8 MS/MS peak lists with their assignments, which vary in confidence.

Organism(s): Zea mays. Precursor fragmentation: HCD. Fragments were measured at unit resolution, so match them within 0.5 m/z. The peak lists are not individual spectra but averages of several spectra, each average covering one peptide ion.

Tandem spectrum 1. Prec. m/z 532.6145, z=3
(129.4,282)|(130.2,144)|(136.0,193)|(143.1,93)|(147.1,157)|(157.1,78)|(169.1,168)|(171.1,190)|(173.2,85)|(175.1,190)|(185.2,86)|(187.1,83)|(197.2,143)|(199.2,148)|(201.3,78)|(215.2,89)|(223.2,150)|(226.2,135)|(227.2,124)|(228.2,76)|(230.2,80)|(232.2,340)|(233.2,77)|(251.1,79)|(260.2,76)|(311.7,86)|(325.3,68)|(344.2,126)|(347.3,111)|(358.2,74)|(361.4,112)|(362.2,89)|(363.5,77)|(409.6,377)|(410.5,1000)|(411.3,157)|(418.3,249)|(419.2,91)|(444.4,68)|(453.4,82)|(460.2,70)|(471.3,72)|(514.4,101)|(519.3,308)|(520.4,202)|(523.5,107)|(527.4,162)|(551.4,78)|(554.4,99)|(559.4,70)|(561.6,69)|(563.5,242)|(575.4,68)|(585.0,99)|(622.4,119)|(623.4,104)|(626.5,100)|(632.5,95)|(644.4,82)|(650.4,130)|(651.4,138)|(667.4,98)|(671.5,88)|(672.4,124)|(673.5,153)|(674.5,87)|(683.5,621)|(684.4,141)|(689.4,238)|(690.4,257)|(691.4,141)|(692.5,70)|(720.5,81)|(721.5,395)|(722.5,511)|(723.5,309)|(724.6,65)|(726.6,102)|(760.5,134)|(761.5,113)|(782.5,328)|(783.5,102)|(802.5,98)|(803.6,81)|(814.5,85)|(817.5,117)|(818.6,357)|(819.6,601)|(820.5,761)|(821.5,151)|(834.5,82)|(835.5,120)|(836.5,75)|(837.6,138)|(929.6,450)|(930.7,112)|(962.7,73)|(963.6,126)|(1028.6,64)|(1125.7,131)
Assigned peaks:
y1+: 175.1
y4+: 527.4
y5+: 626.5
y6+: 683.5
y7+: 782.5
y8+: 929.6
y9+: 1028.6
y10+: 1125.7
y10++: 563.5
b2+: 171.1
b6+: 471.3
b8+: 667.4
b9+: 814.5
b8-H2O++: 325.3
a2+: 143.1
y6+ isotope: 684.4
y7+ isotope: 783.5
y8+ isotope: 930.7
Best candidate: LGAGGDPVFVGVNTHR
ID confidence: good
Mods: none
Molecular formula: C70H110N22O21
Intensity explained: 20%
Bond coverage: 9 of 15

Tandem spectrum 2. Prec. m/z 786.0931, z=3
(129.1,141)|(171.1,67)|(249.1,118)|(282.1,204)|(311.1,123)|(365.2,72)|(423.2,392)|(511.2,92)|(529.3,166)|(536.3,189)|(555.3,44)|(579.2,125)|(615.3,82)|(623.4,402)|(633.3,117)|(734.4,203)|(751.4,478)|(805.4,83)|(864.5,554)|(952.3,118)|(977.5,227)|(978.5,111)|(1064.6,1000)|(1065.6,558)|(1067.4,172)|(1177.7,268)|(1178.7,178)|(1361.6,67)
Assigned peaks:
y3+: 423.2
y4+: 536.3
y5+: 623.4
y6+: 751.4
y7+: 864.5
y8+: 977.5
y9+: 1064.6
y10+: 1177.7
b9+: 952.3
y1-H2O+: 129.1
y6-NH3+: 734.4
b3-H2O+: 282.1
b6-H2O+: 633.3
b13-H2O+: 1361.6
y8+ isotope: 978.5
y9+ isotope: 1065.6
y10+ isotope: 1178.7
Best candidate: LSVSTYGEDNLISLLQSLYIK
ID confidence: good
Mods: none
Molecular formula: C107H174N24O35
Intensity explained: 82%
Bond coverage: 9 of 20

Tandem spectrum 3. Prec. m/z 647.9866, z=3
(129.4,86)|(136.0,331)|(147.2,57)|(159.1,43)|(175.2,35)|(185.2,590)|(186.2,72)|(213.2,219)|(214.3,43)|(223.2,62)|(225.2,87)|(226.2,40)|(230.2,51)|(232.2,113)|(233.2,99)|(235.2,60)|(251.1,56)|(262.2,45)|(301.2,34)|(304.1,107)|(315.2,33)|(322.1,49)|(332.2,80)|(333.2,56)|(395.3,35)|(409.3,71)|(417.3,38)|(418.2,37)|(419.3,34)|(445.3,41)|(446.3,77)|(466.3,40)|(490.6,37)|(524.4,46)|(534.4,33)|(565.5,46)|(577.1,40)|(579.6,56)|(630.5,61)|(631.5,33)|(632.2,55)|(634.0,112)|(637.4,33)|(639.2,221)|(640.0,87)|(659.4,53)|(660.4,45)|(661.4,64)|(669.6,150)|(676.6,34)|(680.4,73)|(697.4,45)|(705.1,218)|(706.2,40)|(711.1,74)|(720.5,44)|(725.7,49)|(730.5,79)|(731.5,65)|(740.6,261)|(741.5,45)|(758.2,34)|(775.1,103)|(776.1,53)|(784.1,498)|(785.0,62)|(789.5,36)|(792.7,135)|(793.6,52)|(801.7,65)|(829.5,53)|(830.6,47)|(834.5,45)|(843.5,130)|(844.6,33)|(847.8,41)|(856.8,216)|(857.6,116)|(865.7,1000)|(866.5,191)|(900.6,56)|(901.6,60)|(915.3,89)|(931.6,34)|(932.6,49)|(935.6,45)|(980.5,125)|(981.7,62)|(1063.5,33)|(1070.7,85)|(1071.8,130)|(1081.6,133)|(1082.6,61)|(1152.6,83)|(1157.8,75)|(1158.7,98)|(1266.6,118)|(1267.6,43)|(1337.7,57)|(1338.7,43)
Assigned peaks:
y1+: 147.2
y2+: 262.2
y3+: 409.3
y4+: 524.4
y5+: 680.4
y6+: 843.5
y7+: 980.5
y8+: 1081.6
y9+: 1152.6
y10+: 1266.6
y10++: 634.0
y11+: 1337.7
y11++: 669.6
y12++: 705.1
y13++: 740.6
y14++: 784.1
y15++: 865.7
y16++: 915.3
b2+: 213.2
b4++: 232.2
b5+: 534.4
y14-H2O++: 775.1
b4-H2O+: 445.3
a2+: 185.2
immonium Y: 136.0
y6+ isotope: 844.6
y7+ isotope: 981.7
y10+ isotope: 1267.6
y11+ isotope: 1338.7
Best candidate: LVYSAAANATHYRDFDK
ID confidence: firm
Mods: none
Molecular formula: C87H128N24O27
Intensity explained: 52%
Bond coverage: 16 of 16
Source protein: Large ribosomal subunit protein uL22c (rpl22, P06589)
Species: Zea mays

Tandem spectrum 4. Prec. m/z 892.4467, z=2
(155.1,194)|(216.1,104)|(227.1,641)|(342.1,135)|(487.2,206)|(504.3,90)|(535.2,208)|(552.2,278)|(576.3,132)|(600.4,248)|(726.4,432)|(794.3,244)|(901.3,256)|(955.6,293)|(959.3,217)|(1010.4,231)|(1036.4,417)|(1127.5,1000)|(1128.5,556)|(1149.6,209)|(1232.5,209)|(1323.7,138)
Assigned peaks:
y13+: 1323.7
b2+: 227.1
b5+: 576.3
b8+: 955.6
b10+: 1127.5
b10+ isotope: 1128.5
Best candidate: LIAYDHLEGDPGLEGGK
ID confidence: good
Mods: none
Molecular formula: C79H122N20O27
Intensity explained: 43%
Bond coverage: 5 of 16

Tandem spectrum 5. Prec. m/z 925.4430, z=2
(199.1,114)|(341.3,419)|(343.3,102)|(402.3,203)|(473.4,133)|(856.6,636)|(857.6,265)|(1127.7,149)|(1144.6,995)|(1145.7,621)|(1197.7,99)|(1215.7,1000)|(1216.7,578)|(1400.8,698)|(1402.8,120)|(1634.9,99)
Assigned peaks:
y4+: 402.3
y9+: 856.6
y12+: 1144.6
y13+: 1215.7
y16+: 1400.8
y18+: 1634.9
y12-NH3+: 1127.7
y13-H2O+: 1197.7
b2-NH3+: 199.1
y9+ isotope: 857.6
y12+ isotope: 1145.7
y13+ isotope: 1216.7
Best candidate: NTSFGGAASNSGPVSNAVGR
ID confidence: good
Mods: none
Molecular formula: C75H120N26O29
Intensity explained: 88%
Bond coverage: 6 of 19

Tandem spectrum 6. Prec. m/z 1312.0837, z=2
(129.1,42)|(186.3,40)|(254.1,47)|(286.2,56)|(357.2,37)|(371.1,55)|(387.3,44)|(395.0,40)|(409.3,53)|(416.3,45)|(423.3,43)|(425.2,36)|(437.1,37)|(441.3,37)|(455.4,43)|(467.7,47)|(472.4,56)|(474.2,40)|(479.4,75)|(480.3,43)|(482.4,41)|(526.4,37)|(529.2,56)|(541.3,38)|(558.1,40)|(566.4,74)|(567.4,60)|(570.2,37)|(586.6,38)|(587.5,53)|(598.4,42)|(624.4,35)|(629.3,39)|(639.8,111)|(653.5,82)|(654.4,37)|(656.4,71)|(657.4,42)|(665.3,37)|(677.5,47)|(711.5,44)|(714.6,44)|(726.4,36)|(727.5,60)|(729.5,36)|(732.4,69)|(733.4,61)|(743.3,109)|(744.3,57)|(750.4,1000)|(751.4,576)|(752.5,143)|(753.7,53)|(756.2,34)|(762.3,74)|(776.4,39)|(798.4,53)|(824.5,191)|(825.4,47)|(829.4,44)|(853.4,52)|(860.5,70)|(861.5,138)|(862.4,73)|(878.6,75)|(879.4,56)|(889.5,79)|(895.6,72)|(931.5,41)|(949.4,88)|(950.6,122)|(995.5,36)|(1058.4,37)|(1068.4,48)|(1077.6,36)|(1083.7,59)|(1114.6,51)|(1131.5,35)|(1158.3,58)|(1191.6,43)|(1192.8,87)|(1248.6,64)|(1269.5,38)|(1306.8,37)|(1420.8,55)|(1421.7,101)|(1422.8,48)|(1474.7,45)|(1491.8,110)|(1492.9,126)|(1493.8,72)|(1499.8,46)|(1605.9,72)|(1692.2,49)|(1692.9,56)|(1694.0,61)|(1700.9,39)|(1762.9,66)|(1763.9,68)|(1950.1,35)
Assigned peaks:
y5+: 479.4
y6+: 566.4
y7+: 653.5
y8+: 750.4
y9+: 878.6
y10+: 949.4
y11+: 1077.6
y12+: 1191.6
y13+: 1306.8
y14+: 1421.7
y14++: 711.5
y15+: 1492.9
y16+: 1605.9
y17+: 1692.9
y20+: 1950.1
b3+: 286.2
b4+: 357.2
b5+: 472.4
b6+: 587.5
b12+: 1131.5
y9-NH3+: 861.5
y15-H2O+: 1474.7
b7-H2O+: 656.4
b8-H2O+: 743.3
y7+ isotope: 654.4
b8-H2O+ isotope: 744.3
y8+ isotope: 751.4
y9-NH3+ isotope: 862.4
y14+ isotope: 1422.8
y15+ isotope: 1493.8
y17+ isotope: 1694.0
Best candidate: LGDADDSSVASLAN[Deamidated]DNQAQPSSGSSTK
ID confidence: fair
Next best: LGDADDSSVASLANDN[Deamidated]QAQPSSGSSTK - speculative; LGDADDSSVASLANDNQAQ[Deamidated]PSSGSSTK - speculative

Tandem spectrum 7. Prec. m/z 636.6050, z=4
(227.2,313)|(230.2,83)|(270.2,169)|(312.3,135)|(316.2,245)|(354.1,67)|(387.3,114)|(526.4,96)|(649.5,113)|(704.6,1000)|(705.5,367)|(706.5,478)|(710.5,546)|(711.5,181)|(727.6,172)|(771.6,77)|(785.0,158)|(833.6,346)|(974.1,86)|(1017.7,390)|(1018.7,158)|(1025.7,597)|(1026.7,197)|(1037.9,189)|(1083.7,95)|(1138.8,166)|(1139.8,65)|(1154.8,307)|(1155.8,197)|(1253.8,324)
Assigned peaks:
y2+: 312.3
y6+: 704.6
y7+: 833.6
y9+: 1017.7
y10+: 1154.8
y18+++: 649.5
y19++: 1037.9
y6+ isotope: 705.5
y9+ isotope: 1018.7
y10+ isotope: 1155.8
Best candidate: LSVAVESAAALTYLHAIEPPVVHR
ID confidence: good
Mods: none
Molecular formula: C116H187N31O33
Intensity explained: 43%
Bond coverage: 7 of 23

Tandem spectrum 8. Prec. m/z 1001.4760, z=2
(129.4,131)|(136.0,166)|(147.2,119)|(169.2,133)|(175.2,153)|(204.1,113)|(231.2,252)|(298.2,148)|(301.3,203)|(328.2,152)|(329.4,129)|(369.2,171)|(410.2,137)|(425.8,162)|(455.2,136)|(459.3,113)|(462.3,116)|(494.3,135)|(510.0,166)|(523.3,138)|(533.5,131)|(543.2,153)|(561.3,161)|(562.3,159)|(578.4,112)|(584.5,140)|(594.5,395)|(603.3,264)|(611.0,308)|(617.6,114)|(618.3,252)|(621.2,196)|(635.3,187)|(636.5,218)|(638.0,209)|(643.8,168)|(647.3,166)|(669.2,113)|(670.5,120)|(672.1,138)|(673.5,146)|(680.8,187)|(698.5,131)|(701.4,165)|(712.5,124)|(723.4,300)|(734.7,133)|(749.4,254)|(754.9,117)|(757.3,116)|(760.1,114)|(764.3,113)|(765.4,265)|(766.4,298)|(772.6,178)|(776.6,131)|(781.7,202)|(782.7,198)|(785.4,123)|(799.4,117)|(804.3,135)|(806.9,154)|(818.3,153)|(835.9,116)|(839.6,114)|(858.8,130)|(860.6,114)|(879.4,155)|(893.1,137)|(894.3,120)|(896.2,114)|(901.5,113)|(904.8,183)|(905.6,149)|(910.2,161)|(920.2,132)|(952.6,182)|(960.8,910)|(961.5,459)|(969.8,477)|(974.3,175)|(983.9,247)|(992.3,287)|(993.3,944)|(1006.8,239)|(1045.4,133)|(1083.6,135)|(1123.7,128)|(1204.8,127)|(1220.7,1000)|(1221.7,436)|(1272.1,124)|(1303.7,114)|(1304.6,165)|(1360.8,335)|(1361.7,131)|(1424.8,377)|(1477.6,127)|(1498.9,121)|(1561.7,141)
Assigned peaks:
y1+: 175.2
y5+: 523.3
y8+: 766.4
y12+: 1220.7
y12++: 611.0
y14+: 1424.8
y15+: 1561.7
y15++: 781.7
b4+: 328.2
b6+: 578.4
y8-NH3+: 749.4
b6-NH3+: 561.3
b7-NH3+: 618.3
b8-NH3+: 765.4
b7+ or y6-NH3+: 635.3
y9+ or b9+: 879.4
y11+ or b11+: 1123.7
y12+ isotope: 1221.7
Best candidate: QAGAIHGM[Oxidation]PPFLGGESSSSR
ID confidence: firm
Mods: oxidation on M8
Molecular formula: C84H132N26O29S
Intensity explained: 24%
Bond coverage: 7 of 19